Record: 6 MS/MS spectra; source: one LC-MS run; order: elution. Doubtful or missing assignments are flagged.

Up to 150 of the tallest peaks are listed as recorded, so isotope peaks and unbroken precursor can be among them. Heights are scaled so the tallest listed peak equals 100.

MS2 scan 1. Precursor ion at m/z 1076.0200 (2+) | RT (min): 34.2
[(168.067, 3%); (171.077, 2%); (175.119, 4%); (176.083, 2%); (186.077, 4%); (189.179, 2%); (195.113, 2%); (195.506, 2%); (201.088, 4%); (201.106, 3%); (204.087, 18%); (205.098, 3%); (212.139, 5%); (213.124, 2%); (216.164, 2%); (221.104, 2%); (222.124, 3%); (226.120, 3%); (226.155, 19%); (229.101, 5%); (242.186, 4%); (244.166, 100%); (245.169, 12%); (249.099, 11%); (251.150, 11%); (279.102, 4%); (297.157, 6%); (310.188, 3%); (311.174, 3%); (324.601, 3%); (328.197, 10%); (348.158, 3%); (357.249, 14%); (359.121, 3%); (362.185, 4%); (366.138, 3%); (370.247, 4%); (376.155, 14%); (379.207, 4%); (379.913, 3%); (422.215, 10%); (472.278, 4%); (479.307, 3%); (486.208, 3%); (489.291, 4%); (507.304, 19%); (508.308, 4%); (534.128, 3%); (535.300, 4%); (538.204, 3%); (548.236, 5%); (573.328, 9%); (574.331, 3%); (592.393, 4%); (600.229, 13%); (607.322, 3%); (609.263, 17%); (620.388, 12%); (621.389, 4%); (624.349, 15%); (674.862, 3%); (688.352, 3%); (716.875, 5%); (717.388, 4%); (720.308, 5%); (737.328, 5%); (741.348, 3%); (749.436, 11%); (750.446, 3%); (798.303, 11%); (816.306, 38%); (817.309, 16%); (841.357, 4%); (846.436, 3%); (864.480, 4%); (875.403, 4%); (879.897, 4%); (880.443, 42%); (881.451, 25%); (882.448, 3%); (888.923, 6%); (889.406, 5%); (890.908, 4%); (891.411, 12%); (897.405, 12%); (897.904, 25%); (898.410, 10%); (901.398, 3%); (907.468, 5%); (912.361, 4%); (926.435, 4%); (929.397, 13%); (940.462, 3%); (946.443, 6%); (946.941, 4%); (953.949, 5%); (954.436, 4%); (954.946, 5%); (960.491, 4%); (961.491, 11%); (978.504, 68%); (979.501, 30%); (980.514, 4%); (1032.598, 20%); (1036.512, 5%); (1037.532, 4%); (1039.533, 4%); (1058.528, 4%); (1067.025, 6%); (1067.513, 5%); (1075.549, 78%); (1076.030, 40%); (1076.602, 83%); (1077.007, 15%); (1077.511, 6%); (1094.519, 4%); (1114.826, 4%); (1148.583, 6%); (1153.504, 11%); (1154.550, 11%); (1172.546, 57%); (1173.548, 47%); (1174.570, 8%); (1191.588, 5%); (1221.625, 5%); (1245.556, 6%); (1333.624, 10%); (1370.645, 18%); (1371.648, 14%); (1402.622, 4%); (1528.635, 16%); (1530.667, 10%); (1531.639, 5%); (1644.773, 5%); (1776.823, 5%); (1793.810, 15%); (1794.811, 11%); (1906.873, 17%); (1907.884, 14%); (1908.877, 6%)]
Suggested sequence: IKQHLENDPGSNEDTDIPK selected as M+1
Estimated confidence: probable
Alternatives: none
Matched peaks:
244.166	y2
357.249	y3
472.278	y4
573.328	y5
688.352	y6
1172.546	y11
1530.667	y14
890.908	y16++
954.946	y17++
242.186	b2
370.247	b3
507.304	b4
620.388	b5
749.436	b6
978.504	b8
1793.810	b16
897.405	b16++
1906.873	b17
953.949	b17++
226.155	y2-H2O
1154.550	y11-H2O
489.291	b4-H2O
846.436	b7-NH3
960.491	b8-H2O
961.491	b8-NH3
1058.528	b9-NH3
592.393	a5
1067.025	parent-NH3++
251.150	internal-HL
359.121	internal-END
600.229	internal-PGSNED
245.169	y2 isotope
508.308	b4 isotope
574.331	y5 isotope
621.389	b5 isotope
750.446	b6 isotope
891.411	y16++ isotope
897.904	b16++ isotope
898.410	b16++ 2nd isotope
979.501	b8 isotope
1173.548	y11 isotope
1794.811	b16 isotope
1907.884	b17 isotope
1908.877	b17 2nd isotope

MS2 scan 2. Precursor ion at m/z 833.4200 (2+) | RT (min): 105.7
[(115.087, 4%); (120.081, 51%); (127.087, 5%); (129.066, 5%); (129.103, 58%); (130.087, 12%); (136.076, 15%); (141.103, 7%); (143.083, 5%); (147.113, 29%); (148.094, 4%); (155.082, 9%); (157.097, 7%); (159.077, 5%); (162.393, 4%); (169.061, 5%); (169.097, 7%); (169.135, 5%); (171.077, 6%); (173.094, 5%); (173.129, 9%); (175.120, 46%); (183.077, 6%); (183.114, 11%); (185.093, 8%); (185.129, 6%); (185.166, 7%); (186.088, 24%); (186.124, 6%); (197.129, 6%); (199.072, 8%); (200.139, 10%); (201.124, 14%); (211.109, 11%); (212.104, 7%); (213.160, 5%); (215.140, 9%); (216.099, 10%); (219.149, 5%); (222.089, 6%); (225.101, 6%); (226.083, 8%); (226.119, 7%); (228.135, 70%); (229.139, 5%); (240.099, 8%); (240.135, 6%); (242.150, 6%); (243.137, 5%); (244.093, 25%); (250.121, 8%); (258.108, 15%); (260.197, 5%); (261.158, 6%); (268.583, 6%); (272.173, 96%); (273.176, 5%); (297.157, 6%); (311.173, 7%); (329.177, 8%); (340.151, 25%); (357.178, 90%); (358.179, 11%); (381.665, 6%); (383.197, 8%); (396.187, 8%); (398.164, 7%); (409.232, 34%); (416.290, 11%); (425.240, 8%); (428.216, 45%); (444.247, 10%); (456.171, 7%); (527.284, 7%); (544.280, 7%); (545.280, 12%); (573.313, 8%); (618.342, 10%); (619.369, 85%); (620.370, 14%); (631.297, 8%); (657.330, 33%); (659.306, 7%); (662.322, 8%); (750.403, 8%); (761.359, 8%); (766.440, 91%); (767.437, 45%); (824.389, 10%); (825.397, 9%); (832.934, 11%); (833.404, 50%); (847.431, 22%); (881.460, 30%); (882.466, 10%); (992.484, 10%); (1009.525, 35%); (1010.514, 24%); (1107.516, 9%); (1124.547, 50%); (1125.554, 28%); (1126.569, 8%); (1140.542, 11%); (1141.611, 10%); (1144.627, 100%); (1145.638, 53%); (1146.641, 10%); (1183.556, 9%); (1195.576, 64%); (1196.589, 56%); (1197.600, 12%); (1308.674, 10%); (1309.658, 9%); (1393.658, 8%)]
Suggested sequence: LNELADQDFPLHPR selected as M+1
Estimated confidence: probable
Alternatives: none
Matched peaks:
175.120	y1
272.173	y2
409.232	y3
619.369	y5
766.440	y6
881.460	y7
1009.525	y8
1124.547	y9
1308.674	y11
228.135	b2
357.178	b3
1107.516	y9-NH3
211.109	b2-NH3
340.151	b3-NH3
200.139	a2
185.129	internal-LA
215.140	internal-EL-CO
216.099	internal-NE-CO
226.083	internal-NE-H2O
243.137	internal-EL
244.093	internal-NE
428.216	internal-NELA
120.081	imm F
229.139	b2 isotope
273.176	y2 isotope
358.179	b3 isotope
620.370	y5 isotope
767.437	y6 isotope
882.466	y7 isotope
1125.554	y9 isotope

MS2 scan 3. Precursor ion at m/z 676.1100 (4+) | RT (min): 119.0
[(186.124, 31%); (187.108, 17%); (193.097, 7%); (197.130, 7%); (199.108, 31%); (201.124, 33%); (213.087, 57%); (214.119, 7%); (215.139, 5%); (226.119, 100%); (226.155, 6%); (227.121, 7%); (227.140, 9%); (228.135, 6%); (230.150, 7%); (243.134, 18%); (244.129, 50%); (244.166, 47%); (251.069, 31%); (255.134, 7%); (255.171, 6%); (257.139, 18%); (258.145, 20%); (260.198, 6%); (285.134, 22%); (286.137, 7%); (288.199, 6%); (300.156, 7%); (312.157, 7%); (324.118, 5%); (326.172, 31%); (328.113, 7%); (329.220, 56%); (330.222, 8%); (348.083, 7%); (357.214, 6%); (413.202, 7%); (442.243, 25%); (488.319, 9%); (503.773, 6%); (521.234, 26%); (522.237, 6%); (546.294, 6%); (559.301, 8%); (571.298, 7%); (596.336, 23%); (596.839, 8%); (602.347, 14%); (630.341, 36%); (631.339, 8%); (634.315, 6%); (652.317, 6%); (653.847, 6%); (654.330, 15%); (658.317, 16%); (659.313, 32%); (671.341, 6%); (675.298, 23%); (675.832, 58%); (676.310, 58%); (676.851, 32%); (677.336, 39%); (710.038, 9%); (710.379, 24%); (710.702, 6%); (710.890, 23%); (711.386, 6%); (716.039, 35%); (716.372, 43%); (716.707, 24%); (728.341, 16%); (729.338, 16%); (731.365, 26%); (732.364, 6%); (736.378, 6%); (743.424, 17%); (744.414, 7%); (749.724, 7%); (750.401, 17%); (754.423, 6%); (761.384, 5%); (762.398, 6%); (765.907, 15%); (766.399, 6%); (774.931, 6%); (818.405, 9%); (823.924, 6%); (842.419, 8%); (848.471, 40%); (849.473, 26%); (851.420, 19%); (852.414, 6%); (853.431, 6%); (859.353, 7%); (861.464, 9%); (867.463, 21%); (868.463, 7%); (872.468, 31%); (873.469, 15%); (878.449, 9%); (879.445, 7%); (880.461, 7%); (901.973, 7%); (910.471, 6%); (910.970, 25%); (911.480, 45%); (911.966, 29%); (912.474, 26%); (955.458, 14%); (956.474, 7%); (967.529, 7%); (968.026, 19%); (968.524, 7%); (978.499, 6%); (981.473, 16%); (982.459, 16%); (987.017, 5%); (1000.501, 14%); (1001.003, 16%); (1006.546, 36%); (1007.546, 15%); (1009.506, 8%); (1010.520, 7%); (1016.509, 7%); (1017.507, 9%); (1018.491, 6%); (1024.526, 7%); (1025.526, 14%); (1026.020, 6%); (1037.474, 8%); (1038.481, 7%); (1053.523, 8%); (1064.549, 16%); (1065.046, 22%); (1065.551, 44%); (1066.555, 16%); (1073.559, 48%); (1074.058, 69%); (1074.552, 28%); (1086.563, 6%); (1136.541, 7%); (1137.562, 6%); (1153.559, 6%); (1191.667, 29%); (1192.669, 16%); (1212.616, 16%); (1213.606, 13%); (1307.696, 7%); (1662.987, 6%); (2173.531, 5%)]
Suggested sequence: VSGLPTPDLSWQLDGKPVRPDSAHK selected as M+1
Estimated confidence: probable
Alternatives: none
Matched peaks:
442.243	y4
654.330	y6
1006.546	y9
503.773	y9++
1191.667	y11
596.336	y11++
653.847	y12++
710.379	y13++
867.463	y15++
910.970	y16++
1073.559	y19++
716.039	y19+++
749.724	y20+++
187.108	b2
244.129	b3
357.214	b4
967.529	b10
559.301	y10-NH3++
765.907	y14-NH3++
901.973	y16-H2O++
1016.509	y18-NH3++
1064.549	y19-H2O++
226.119	b3-H2O
329.220	a4
258.145	internal-SGL
326.172	internal-PDL
413.202	internal-PDLS
227.121	b3-H2O isotope
330.222	a4 isotope
596.839	y11++ isotope
716.372	y19+++ isotope
716.707	y19+++ 2nd isotope
911.480	y16++ isotope
968.524	b10 isotope
1007.546	y9 isotope
1065.046	y19-H2O++ isotope
1065.551	y19-H2O++ 2nd isotope
1074.058	y19++ isotope
1074.552	y19++ 2nd isotope
1192.669	y11 isotope

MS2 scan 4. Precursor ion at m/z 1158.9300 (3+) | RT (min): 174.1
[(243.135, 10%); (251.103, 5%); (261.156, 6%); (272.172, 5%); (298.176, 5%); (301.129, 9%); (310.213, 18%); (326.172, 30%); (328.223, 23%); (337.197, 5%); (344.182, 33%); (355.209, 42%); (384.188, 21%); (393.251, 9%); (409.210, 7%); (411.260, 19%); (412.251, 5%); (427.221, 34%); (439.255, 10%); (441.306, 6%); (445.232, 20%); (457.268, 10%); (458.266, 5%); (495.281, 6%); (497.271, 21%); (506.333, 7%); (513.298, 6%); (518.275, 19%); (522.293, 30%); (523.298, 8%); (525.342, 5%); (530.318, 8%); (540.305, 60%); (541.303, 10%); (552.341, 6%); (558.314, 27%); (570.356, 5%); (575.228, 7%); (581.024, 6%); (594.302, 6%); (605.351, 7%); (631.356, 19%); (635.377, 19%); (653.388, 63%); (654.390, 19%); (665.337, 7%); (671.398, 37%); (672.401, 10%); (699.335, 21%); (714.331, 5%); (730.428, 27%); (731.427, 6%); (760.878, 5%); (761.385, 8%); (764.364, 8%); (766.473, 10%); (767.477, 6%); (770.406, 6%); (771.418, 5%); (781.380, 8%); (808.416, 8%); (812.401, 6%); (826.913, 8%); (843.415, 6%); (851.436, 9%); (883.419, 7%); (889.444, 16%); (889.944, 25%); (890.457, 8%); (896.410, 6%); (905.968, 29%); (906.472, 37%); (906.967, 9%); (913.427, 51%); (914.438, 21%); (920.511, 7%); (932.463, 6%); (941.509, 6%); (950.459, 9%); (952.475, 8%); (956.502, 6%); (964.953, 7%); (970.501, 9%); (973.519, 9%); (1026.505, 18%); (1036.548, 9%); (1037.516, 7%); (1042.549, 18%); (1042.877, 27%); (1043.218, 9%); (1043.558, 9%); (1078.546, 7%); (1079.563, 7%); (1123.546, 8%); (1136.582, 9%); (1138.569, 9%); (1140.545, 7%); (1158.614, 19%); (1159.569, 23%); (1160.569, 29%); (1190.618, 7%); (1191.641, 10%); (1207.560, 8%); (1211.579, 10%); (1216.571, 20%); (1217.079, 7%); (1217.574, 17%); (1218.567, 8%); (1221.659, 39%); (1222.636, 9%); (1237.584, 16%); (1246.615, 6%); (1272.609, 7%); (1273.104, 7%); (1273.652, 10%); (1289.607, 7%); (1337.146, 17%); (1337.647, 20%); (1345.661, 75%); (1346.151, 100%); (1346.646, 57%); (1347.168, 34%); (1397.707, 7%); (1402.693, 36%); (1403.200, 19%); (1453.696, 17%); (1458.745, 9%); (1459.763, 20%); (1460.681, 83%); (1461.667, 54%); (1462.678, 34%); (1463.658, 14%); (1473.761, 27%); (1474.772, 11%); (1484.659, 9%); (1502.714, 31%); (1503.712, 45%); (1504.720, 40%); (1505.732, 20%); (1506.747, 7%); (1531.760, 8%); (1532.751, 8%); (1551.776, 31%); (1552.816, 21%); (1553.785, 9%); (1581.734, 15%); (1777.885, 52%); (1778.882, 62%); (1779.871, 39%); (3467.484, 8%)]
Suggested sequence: TLETLLLPTANISDVDPAHAQHYQDVLYHAK selected as M+1
Estimated confidence: probable
Alternatives: none
Matched peaks:
355.209	y3
518.275	y4
631.356	y5
730.428	y6
973.519	y8
1136.582	y9
1273.652	y10
1777.885	y15
889.444	y15++
1246.615	y22++
1345.661	y24++
1458.745	y26++
344.182	b3
445.232	b4
558.314	b5
671.398	b6
956.502	y8-NH3
1237.584	y22-H2O++
1337.146	y24-NH3++
326.172	b3-H2O
427.221	b4-H2O
540.305	b5-H2O
653.388	b6-H2O
766.473	b7-H2O
1551.776	b28-NH3++
530.318	a5
310.213	internal-TLL-H2O
328.223	internal-TLL
384.188	internal-PTAN
441.306	internal-TLLL
457.268	internal-LETL
497.271	internal-PTANI
654.390	b6-H2O isotope
672.401	b6 isotope
731.427	y6 isotope
767.477	b7-H2O isotope
889.944	y15++ isotope
1337.647	y24-NH3++ isotope
1778.882	y15 isotope
1779.871	y15 2nd isotope

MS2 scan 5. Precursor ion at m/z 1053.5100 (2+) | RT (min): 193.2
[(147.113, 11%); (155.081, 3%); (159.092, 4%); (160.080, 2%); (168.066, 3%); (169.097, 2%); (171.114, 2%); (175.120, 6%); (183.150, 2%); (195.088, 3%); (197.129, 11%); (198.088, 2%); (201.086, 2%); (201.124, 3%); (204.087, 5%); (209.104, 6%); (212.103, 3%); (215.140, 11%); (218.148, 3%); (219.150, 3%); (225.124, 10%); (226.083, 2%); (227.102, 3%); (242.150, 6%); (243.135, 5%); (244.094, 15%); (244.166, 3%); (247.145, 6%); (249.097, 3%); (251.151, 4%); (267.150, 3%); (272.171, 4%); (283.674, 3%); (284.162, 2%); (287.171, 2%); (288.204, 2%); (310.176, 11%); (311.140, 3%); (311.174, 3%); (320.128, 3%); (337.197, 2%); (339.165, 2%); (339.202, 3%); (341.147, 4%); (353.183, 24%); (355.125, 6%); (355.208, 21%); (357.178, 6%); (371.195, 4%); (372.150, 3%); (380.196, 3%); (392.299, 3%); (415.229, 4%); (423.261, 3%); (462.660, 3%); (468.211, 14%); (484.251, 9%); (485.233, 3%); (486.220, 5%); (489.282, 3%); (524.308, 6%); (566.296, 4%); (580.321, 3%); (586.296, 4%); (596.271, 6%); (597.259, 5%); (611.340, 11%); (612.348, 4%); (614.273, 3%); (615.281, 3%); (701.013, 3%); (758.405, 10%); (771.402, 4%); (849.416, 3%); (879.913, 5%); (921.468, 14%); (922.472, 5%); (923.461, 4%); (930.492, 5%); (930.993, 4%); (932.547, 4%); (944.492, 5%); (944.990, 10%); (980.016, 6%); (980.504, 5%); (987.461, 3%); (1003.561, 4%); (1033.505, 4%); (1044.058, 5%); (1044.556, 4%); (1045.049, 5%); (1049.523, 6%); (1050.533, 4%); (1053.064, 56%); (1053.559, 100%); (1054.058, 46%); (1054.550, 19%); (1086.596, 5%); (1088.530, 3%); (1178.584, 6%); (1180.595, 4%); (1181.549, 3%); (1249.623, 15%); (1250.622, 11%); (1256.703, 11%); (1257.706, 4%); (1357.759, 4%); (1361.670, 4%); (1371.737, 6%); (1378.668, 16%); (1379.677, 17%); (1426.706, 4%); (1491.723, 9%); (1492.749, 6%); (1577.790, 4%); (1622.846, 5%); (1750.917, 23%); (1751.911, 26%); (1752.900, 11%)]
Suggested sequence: ELQDQLEAEQYFSTLYK selected as M+1
Estimated confidence: probable
Alternatives: none
Matched peaks:
147.113	y1
310.176	y2
423.261	y3
524.308	y4
611.340	y5
758.405	y6
921.468	y7
1049.523	y8
1178.584	y9
1249.623	y10
1378.668	y11
1491.723	y12
243.135	b2
371.195	b3
486.220	b4
614.273	b5
225.124	b2-H2O
353.183	b3-H2O
468.211	b4-H2O
596.271	b5-H2O
597.259	b5-NH3
215.140	a2
357.178	internal-LQD
372.150	internal-QDQ
485.233	internal-LQDQ
612.348	y5 isotope
615.281	b5 isotope
922.472	y7 isotope
1050.533	y8 isotope
1250.622	y10 isotope
1379.677	y11 isotope

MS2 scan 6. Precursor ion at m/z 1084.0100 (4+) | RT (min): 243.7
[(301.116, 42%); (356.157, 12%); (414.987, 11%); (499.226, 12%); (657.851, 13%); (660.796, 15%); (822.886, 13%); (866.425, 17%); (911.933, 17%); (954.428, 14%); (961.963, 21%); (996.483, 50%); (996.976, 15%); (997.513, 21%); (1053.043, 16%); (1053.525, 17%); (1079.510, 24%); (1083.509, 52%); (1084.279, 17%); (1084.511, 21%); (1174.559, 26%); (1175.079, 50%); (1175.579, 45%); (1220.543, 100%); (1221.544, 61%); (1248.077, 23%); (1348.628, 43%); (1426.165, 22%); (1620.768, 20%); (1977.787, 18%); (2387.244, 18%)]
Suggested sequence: GQDMETEAHQNKLEEMINELAVAMTAVKHEQEYMEVR selected as M+1
Estimated confidence: possible
Alternatives: none
Matched peaks:
954.428	y7
1220.543	y9
1348.628	y10
996.483	y17++
1053.043	y18++
1174.559	y20++
301.116	b3
1079.510	parent-NH3++++
996.976	y17++ isotope
1221.544	y9 isotope

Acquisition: The sample originates from Homo sapiens. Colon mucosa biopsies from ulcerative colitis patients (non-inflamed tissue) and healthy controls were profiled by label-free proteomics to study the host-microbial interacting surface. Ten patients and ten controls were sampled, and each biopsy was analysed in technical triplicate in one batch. The sample: material: colon mucosa biopsy (sigmoid); clinical group: healthy control; method: nanoLC C18, Q Exactive Plus, positive DDA, label-free. Peptides were produced with trypsin as the protease. Fragmentation was carried out by HCD.